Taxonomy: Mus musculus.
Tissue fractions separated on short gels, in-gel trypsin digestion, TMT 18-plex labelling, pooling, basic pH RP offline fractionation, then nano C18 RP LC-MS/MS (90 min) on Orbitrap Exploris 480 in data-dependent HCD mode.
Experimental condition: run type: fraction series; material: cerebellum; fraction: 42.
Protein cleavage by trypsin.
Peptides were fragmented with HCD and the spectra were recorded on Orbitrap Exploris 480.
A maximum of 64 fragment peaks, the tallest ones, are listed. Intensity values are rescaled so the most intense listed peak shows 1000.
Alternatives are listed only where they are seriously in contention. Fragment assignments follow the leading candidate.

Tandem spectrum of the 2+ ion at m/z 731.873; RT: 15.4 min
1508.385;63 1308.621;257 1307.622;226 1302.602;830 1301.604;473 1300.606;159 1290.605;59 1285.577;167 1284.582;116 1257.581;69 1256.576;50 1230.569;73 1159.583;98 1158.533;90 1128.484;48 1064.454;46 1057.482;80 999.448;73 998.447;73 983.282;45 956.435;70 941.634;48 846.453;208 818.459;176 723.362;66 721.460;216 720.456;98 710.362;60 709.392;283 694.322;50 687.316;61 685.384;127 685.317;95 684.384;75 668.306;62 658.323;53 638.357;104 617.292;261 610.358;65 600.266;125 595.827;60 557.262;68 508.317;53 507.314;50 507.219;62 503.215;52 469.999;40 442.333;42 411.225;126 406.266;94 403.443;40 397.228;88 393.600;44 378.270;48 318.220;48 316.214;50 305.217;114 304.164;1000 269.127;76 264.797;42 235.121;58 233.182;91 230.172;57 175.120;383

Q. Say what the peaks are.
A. 175.120: y1; 304.164: y2; 617.292: y5; 956.435: y8; 1057.482: y9; 406.266: b1; 507.314: b2; 638.357: b3; 709.392: b4; 846.453: b5; 1159.583: b8; 503.215: y4-NH3; 600.266: y5-NH3; 378.270: a1; 610.358: a3; 818.459: a5; 723.362: parent-NH3^2; 305.217: tag ion

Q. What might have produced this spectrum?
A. (tmtpro)-TTMAHPTDER (prob. 99%)

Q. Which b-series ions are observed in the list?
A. b1, b2, b3, b4, b5 and b8.

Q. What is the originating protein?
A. A-kinase anchor protein SPHKAP (Sphkap, Q6NSW3), residues 687 to 696.